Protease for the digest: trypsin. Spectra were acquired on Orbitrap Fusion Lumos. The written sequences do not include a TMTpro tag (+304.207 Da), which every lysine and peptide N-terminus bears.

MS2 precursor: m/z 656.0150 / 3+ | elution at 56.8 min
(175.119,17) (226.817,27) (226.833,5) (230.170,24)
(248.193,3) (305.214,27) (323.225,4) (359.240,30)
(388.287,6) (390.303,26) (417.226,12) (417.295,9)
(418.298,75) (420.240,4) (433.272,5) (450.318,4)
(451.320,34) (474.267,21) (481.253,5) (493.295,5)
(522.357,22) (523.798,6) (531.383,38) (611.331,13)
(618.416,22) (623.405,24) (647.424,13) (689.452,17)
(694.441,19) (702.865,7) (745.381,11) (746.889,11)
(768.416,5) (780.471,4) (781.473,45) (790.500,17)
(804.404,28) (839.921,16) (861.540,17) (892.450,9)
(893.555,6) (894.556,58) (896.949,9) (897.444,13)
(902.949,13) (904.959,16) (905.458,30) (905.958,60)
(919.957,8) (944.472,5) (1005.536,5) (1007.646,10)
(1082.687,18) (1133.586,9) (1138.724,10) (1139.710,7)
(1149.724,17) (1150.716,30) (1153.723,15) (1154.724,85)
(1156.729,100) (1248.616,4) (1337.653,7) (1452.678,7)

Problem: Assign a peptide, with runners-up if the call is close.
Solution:
- QERDQLFVGDDAIR, probability 99%

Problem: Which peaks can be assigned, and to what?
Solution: 175.119 -> y1 | 305.214 -> cleaved tag | 359.240 -> y3 | 417.226 -> b4++ | 433.272 -> b1 | 474.267 -> y4 | 481.253 -> b5++ | 611.331 -> b7++ | 702.865 -> y12++ | 745.381 -> y7 | 746.889 -> b10++ | 804.404 -> b11++ | 839.921 -> b12++ | 892.450 -> y8 | 944.472 -> b5-NH3 | 1005.536 -> y9 | 1133.586 -> y10 | 1248.616 -> y11
Probably mixed in: IISATAK [z=2] - 451.320 -> y1 | 522.357 -> y2 | 531.383 -> b2 | 618.416 -> b3 | 623.405 -> y3 | 689.452 -> b4 | 694.441 -> y4 | 781.473 -> y5 | 790.500 -> b5 | 861.540 -> b6 | 894.556 -> y6